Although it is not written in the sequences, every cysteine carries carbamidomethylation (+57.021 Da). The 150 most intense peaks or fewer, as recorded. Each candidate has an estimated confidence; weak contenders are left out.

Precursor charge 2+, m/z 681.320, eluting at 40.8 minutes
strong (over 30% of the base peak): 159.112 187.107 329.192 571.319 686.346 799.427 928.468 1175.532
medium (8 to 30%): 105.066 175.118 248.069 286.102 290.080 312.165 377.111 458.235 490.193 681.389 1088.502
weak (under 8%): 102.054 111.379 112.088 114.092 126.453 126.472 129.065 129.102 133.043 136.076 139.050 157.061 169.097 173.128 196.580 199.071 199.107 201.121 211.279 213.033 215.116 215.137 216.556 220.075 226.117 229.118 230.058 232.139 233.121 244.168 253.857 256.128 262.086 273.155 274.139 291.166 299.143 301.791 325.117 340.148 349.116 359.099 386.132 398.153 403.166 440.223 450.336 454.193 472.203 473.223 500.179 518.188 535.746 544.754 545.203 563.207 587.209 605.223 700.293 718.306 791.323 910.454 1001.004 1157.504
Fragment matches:
m/z 175.118: y1 +R
m/z 232.139: y2 +G
m/z 329.192: y3 +P
m/z 458.235: y4 +E
m/z 571.319: y5 +L
m/z 686.346: y6 +D
m/z 799.427: y7 +L
m/z 928.468: y8 +E
m/z 1088.502: y9 +C
m/z 544.754: y9++
m/z 1175.532: y10 +S
m/z 187.107: b2 +SV
m/z 274.139: b3 +S
m/z 563.207: b5 +CE
m/z 791.323: b7 +LD
m/z 215.116: y2-NH3
m/z 312.165: y3-NH3
m/z 440.223: y4-H2O
m/z 910.454: y8-H2O
m/z 535.746: y9-H2O++
m/z 169.097: b2-H2O
m/z 256.128: b3-H2O
m/z 545.203: b5-H2O
m/z 159.112: a2
m/z 201.121: internal LD-CO
m/z 220.075: internal SC-CO
m/z 229.118: internal LD
m/z 230.058: internal SC-H2O
m/z 248.069: internal SC
m/z 262.086: internal CE-CO
m/z 290.080: internal CE
m/z 359.099: internal SCE-H2O
m/z 377.111: internal SCE
m/z 403.166: internal CEL
m/z 490.193: internal SCEL
m/z 518.188: internal CELD
m/z 102.054: immonium E
m/z 112.088: immonium R-NH3
m/z 133.043: immonium C(cam)
Ranking:
1. SVSCELDLEPGR, probability 99%
Formula: C55H92N16O22S; Calculated monoisotopic mass: 1360.6293 Da; Intensity explained: 86%; Backbone bonds with an ion: 10 of 11; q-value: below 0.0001; From protein: Calpain catalytic domain-containing protein (SMACR_04079, A0A8S8ZMG9); Observed mass: 1360.625 Da

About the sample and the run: Species: Sordaria macrospora. Sample details: strain: R19027 (wild type); genotype: wild type; genome: PRJNA391581; material: mycelium; time: 7 days; medium: BMM liquid medium; method: trypsin digestion, pH 8. Peptides were produced with trypsin as the protease.